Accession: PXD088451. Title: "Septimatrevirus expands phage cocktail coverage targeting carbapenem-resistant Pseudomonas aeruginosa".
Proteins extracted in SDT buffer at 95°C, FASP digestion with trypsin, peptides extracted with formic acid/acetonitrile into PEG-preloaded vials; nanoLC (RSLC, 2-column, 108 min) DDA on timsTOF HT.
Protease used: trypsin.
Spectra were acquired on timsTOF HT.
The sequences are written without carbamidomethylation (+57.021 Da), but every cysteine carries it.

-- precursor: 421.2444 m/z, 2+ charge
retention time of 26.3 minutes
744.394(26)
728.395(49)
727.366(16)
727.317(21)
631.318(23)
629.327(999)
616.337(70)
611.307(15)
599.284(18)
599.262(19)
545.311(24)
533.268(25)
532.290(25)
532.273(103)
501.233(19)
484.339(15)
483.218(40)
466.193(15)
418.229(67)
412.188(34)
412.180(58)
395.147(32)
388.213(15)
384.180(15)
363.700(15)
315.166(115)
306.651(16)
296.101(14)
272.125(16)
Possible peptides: {"IVPNAEAK": "95%"}
Modified residues: none
Molecular formula: C37H64N10O12
Marked peaks: {"int(AEA)": 272.125, "y6-17^2": 306.651, "y6^2": 315.166, "y4": 418.229, "int(PNAEA)": 483.218, "y5": 532.273, "y6": 629.327, "y7": 728.395}